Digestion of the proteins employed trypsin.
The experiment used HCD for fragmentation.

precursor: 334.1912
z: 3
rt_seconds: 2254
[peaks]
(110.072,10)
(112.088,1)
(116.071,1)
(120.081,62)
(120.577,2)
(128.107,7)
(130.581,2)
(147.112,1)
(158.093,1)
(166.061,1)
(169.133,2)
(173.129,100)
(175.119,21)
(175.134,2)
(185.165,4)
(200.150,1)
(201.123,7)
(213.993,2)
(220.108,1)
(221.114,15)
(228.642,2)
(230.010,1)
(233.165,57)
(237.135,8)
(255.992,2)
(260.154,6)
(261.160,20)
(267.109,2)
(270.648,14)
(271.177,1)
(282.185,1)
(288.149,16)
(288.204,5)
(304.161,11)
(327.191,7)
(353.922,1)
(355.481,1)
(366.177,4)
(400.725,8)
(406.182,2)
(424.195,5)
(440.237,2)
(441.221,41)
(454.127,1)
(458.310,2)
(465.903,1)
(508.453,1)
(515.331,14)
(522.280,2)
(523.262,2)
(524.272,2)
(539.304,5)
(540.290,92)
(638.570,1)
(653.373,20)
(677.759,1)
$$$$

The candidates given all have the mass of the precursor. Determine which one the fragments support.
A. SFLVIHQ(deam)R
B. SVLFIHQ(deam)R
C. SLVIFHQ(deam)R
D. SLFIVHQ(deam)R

D
Series b and y, matched ions: 6 for A, 4 for B, 6 for C and 10 for D.

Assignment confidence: 99%
Interpreted peaks: imm H = 110.072; imm R-NH3 = 112.088; imm F = 120.081; y1-NH3 = 158.093; a2 = 173.129; y1 = 175.119; b2 = 201.123; y3++ = 221.114; int. LF-CO = 233.165; int. VH = 237.135; int. LF = 261.160; int. HQ(deam) = 267.109; y4++ = 270.648; y2 = 304.161; y5++ = 327.191; int. VHQ(deam) = 366.177; y6++ = 400.725; y3-NH3 = 424.195; y3 = 441.221; y4-H2O = 522.280; y4-NH3 = 523.262; y4 = 540.290; y5 = 653.373